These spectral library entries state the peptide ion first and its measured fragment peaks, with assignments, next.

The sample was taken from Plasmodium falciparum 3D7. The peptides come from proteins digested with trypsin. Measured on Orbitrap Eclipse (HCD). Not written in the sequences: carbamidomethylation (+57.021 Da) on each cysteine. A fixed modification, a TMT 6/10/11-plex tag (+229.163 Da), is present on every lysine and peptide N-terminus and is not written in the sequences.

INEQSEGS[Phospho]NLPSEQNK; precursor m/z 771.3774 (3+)
1284.648 ... 5 [b(10)-H3PO4 M+1]
1283.645 ... 4 [b(10)-H3PO4]
1256.650 ... 8
1255.649 ... 7
1170.561 ... 21 [b(9)-H3PO4]
1153.542 ... 6
1143.567 ... 5
1142.564 ... 4
1056.517 ... 11 [b(8)-H3PO4]
987.497 ... 5 [b(7)]
931.504 ... 46 [y(6)]
930.474 ... 22 [b(6)]
914.481 ... 5 [y(6)-NH3]
912.464 ... 4 [b(6)-H2O]
902.480 ... 7 [a(6)]
834.453 ... 27 [y(5)]
817.429 ... 5 [y(5)-NH3]
801.431 ... 20 [b(5)]
783.421 ... 9 [b(5)-H2O]
773.436 ... 5 [a(5)]
747.421 ... 14 [y(4)]
729.410 ... 5 [y(4)-H2O]
714.399 ... 38 [b(4)]
686.404 ... 10 [a(4)]
618.378 ... 23 [y(3)]
603.367 ... 8
601.352 ... 12 [y(3)-NH3]
586.340 ... 28 [b(3)]
558.345 ... 10 [a(3)]
491.302 ... 5
490.319 ... 35 [y(2)]
473.293 ... 6 [y(2)-NH3]
466.257 ... 10 [y(6) 2+]
457.298 ... 18 [b(2)]
392.214 ... 6
376.276 ... 46 [y(1)]
352.125 ... 4
343.254 ... 16 [b(1)]
330.270 ... 4
315.259 ... 10 [a(1)]
314.135 ... 5 [internal PSE]
313.244 ... 5
309.156 ... 5
307.104 ... 6
296.124 ... 8 [internal PSE-H2O]
241.093 ... 10
240.098 ... 4
230.170 ... 100 [intact tag]
217.082 ... 7 [internal SE]
213.098 ... 5
199.071 ... 4 [internal SE-H2O]
196.072 ... 7
189.087 ... 4 [internal SE-CO]
188.160 ... 5
186.153 ... 5
185.092 ... 9 [internal PS]
184.072 ... 5
181.584 ... 6
181.578 ... 5
176.160 ... 5
173.149 ... 6
167.081 ... 8 [internal PS-H2O]
157.097 ... 10 [internal PS-CO]
110.071 ... 9
Conf.: 99%

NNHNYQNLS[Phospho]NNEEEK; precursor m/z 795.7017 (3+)
1173.594 ... 6 [y(8)-H3PO4]
1114.520 ... 6 [b(7)]
1088.505 ... 4
1060.508 ... 8 [y(7)-H3PO4]
1017.505 ... 6
1000.479 ... 10 [b(6)]
972.482 ... 4 [a(6)]
877.446 ... 10 [y(5)]
872.421 ... 14 [b(5)]
844.425 ... 10 [a(5)]
763.401 ... 17 [y(4)]
763.050 ... 7
755.895 ... 6
746.891 ... 7
745.393 ... 9 [y(4)-H2O]
723.901 ... 4
714.895 ... 6
709.358 ... 31 [b(4)]
692.333 ... 5 [b(4)-NH3]
681.364 ... 6 [a(4)]
634.361 ... 25 [y(3)]
616.350 ... 9 [y(3)-H2O]
595.315 ... 36 [b(3)]
578.289 ... 4 [b(3)-NH3]
567.320 ... 17 [a(3)]
557.765 ... 8 [b(7) 2+]
549.253 ... 5 [b(7)-NH3 2+]
505.318 ... 27 [y(2)]
500.744 ... 11 [b(6) 2+]
492.231 ... 7 [b(6)-NH3 2+]
490.318 ... 4
487.308 ... 7 [y(2)-H2O]
486.746 ... 4
459.240 ... 9
458.256 ... 42 [b(2)]
445.228 ... 6
436.714 ... 30 [b(5) 2+]
430.261 ... 8 [a(2)]
422.717 ... 12
414.204 ... 9
376.276 ... 48 [y(1)]
361.240 ... 5
355.183 ... 65 [b(4) 2+]
346.669 ... 11 [b(4)-NH3 2+]
346.177 ... 4 [b(4)-H2O 2+]
344.213 ... 17 [b(1)]
341.185 ... 8
316.218 ... 6 [a(1)]
313.244 ... 7
298.161 ... 29 [b(3) 2+]
284.164 ... 27
252.109 ... 5 [internal NH]
250.119 ... 5
248.181 ... 5
230.170 ... 100 [intact tag]
229.167 ... 5
188.159 ... 7
186.153 ... 6
181.585 ... 7
181.578 ... 7
176.159 ... 5
173.149 ... 8
136.076 ... 8 [imm. Y]
110.071 ... 31 [imm. H]
Conf.: 99%

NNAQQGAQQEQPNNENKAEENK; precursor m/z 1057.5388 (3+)
1587.798 ... 4
1298.628 ... 4 [b(10)]
1176.698 ... 2 [y(6)]
1169.584 ... 4 [b(9)]
1041.527 ... 10 [b(8)]
1024.501 ... 4 [b(8)-NH3]
930.493 ... 3
926.488 ... 4 [internal PNNENK]
913.469 ... 15 [b(7)]
896.443 ... 5 [b(7)-NH3]
885.474 ... 7 [a(7)]
873.466 ... 5 [y(11) 2+ M+1]
872.965 ... 3 [y(11) 2+]
842.432 ... 16 [b(6)]
825.405 ... 5 [b(6)-NH3]
819.441 ... 10 [y(5)]
785.410 ... 18 [b(5)]
768.384 ... 3 [b(5)-NH3]
757.416 ... 6 [a(5)]
748.404 ... 6 [y(4)]
674.379 ... 7
657.352 ... 30 [b(4)]
640.325 ... 5 [b(4)-NH3]
629.357 ... 13 [a(4)]
619.362 ... 8 [y(3)]
601.351 ... 3 [y(3)-H2O]
546.320 ... 8
529.293 ... 29 [b(3)]
501.298 ... 18 [a(3)]
496.215 ... 3
490.319 ... 12 [y(2)]
484.272 ... 2
459.239 ... 3
458.256 ... 36 [b(2)]
430.261 ... 13 [a(2)]
421.720 ... 5
413.235 ... 3
386.167 ... 3 [internal QQE]
385.183 ... 4 [internal AQQG]
376.276 ... 12 [y(1)]
369.141 ... 3
368.157 ... 9 [internal QQE-H2O]
361.240 ... 3
352.114 ... 2
351.130 ... 3
344.213 ... 23 [b(1)]
326.146 ... 4 [internal PNN]
316.218 ... 9 [a(1)]
313.244 ... 5
297.119 ... 5
258.108 ... 4 [internal QE]
257.124 ... 11 [internal QQ]
241.082 ... 4
240.098 ... 11 [internal QE-H2O]
239.114 ... 4
230.170 ... 100 [intact tag]
229.167 ... 3
212.103 ... 6 [internal PN]
200.103 ... 3 [internal AQ]
188.160 ... 14
186.087 ... 3 [internal NA]
181.580 ... 4
176.160 ... 8
175.156 ... 2
Conf.: 99%

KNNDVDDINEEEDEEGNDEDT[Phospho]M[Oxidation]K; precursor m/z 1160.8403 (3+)
1259.660 ... 16 [b(7)]
1144.634 ... 7 [b(6)]
1105.543 ... 8
1103.536 ... 5
1102.534 ... 4
1072.506 ... 5
990.517 ... 3
989.513 ... 3
930.538 ... 17 [b(4)]
901.444 ... 4
815.514 ... 4 [b(3)]
808.920 ... 4
786.417 ... 7
775.423 ... 5
773.414 ... 5
768.408 ... 4
744.398 ... 9
743.898 ... 4 [b(9) 2+]
701.471 ... 4 [b(2)]
687.378 ... 4 [b(8) 2+ M+1]
686.876 ... 3 [b(8) 2+]
657.377 ... 11
630.334 ... 59 [b(7) 2+]
622.324 ... 6 [b(7)-NH3 2+ M+1]
621.824 ... 5 [b(7)-NH3 2+]
621.330 ... 3 [b(7)-H2O 2+]
606.348 ... 3 [y(3)-H3PO4]
594.343 ... 6
587.428 ... 9 [b(1)]
572.821 ... 20 [b(6) 2+]
560.361 ... 4
559.432 ... 4 [a(1)]
542.349 ... 12
542.314 ... 5
523.311 ... 5 [y(2)]
465.774 ... 43 [b(4) 2+]
459.313 ... 21 [y(2)-CH4SO]
429.781 ... 8
408.260 ... 4 [b(3) 2+]
394.263 ... 4
376.275 ... 25 [y(1)]
356.109 ... 3
313.244 ... 6
280.220 ... 3
273.212 ... 5
259.092 ... 3 [internal EE]
248.181 ... 3
245.077 ... 8 [internal ED]
244.093 ... 5 [internal NE]
241.082 ... 8 [internal EE-H2O]
230.170 ... 100 [intact tag]
229.167 ... 3
227.066 ... 4 [internal ED-H2O]
217.082 ... 4 [internal ED-CO]
213.087 ... 3
199.071 ... 3
188.159 ... 7
186.153 ... 6
181.584 ... 4
176.159 ... 4
173.149 ... 7
148.816 ... 3
148.806 ... 3
110.071 ... 4
Conf.: 99%